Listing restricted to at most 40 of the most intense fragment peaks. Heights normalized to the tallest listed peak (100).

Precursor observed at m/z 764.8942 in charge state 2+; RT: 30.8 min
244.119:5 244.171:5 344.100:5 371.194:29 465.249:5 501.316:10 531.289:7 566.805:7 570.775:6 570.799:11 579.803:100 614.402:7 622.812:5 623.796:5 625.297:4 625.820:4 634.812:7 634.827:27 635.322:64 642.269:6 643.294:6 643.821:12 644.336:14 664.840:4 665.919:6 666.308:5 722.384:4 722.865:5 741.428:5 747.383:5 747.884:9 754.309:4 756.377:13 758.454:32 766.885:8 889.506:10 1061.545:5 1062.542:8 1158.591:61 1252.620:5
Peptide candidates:
#1 LEQPC[Propionamide]EGSLTRPK | confident, 99%
Formula: C64H109N19O22S
Monoisotopic mass: 1527.7715 Da
Explained intensity: 68%
Bond coverage: 5 of 12
Protein: Complexin-2 (CPLX2, Q6PUV4)
Position in protein: 86-98
Stretches of unproven order: L1-Q3, C5-E6, G7-S8, T10-K13
Marked peaks:
501.316: y4
614.402: y5
758.454: y7
1061.545: y9
1158.591: y10
579.803: y10++
371.194: b3
741.428: y7-NH3
570.799: y10-H2O++
634.827: y11-H2O++
635.322: y11-NH3++
754.309: b6-NH3
756.377: parent-NH3++

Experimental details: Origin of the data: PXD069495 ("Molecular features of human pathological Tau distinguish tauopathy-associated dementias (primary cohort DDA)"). Derived from Homo sapiens. Conditions of this sample: material: cerebral cortex; clinical group: chronic traumatic encephalopathy; extract: sarkosyl-insoluble fraction. Peptides were produced with trypsin as the protease. Recorded on timsTOF Pro.